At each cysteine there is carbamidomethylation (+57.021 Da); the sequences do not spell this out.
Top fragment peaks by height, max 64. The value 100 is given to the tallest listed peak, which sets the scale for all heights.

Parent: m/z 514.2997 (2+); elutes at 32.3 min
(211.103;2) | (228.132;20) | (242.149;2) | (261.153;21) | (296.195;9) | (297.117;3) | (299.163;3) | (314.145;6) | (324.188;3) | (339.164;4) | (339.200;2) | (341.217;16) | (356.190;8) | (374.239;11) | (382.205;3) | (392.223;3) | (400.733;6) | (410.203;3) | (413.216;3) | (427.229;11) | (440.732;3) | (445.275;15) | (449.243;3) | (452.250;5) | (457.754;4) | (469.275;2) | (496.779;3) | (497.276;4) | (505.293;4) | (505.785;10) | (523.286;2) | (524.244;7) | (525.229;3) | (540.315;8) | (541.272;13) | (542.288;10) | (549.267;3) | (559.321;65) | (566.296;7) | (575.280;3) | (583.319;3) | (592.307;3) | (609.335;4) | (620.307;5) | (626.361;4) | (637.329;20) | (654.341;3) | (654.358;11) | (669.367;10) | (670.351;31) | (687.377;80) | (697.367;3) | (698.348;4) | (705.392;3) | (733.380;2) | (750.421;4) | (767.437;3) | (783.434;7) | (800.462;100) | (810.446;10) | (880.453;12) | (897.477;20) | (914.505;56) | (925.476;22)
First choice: LNLQNAINK
Assignment confidence: 0.99
Modified residues: none
Calculated mass: 1026.5822 Da
Explained intensity: 78%
Bonds covered: 7 of 8
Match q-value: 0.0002
Protein: Crotonobetainyl-CoA reductase (NEF87_003131, A0ABY6HW85)
Observed mass: 1026.585 Da
Order not fixed by the main ion series: N8-K9
Peak annotations: [(261.15, "y2"), (374.24, "y3"), (445.28, "y4"), (559.32, "y5"), (687.38, "y6"), (800.46, "y7"), (400.73, "y7 2+"), (914.51, "y8"), (457.75, "y8 2+"), (228.13, "b2"), (341.22, "b3"), (469.28, "b4"), (583.32, "b5"), (654.36, "b6"), (767.44, "b7"), (542.29, "y5-NH3"), (670.35, "y6-NH3"), (783.43, "y7-NH3"), (392.22, "y7-NH3 2+"), (897.48, "y8-NH3"), (449.24, "y8-NH3 2+"), (324.19, "b3-NH3"), (452.25, "b4-NH3"), (566.30, "b5-NH3"), (637.33, "b6-NH3"), (750.42, "b7-NH3"), (626.36, "a6"), (505.29, "precursor-H2O 2+"), (505.79, "precursor-NH3 2+"), (242.15, "internal LQ"), (314.15, "internal QNA"), (356.19, "internal NLQ"), (413.22, "internal NAIN"), (427.23, "internal LQNA")]

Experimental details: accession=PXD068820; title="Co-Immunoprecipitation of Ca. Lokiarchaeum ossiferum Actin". Sample: Candidatus Lokiarchaeum ossiferum. Digestion protease: trypsin. Source instrument: timsTOF HT.